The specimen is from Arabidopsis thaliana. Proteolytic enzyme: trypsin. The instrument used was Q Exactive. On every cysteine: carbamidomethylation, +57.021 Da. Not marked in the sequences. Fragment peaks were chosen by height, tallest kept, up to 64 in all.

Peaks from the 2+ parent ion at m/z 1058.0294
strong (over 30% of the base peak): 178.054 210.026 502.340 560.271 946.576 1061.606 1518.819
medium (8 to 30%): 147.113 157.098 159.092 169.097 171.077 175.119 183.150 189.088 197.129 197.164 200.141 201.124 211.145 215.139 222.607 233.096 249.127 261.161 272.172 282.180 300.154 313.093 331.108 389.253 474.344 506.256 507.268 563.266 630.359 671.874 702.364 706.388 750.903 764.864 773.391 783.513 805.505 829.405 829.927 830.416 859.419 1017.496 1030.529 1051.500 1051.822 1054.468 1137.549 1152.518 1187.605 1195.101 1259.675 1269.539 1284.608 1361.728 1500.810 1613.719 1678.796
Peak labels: y2 +MV = 249.13, y15 = 1613.72, b3 +KFL = 389.25, b4 +L = 502.34, b7 +PAL = 783.51, b8 +Y = 946.58, b9 +D = 1061.61, b11(2+) +PT = 630.36, b14 +TSA = 1518.82, b12-18(2+) = 671.87, b14-18 = 1500.81, b14-18(2+) = 750.90, a4 = 474.34, internal-LPA = 282.18, internal-PTT = 300.15, internal-PALYD = 560.27
ID: KFLLPALYDPTTSACSTMV - 0.90
Calculated mass: 2114.0428 Da
Precursor mass error: +0.7 ppm
Share of listed intensity explained: 35%
Backbone bonds with an ion: 8 of 18
Order taken from the database: K1-L3, P5-L7, P10-T11, T12-A14, C15-T17, M18-V19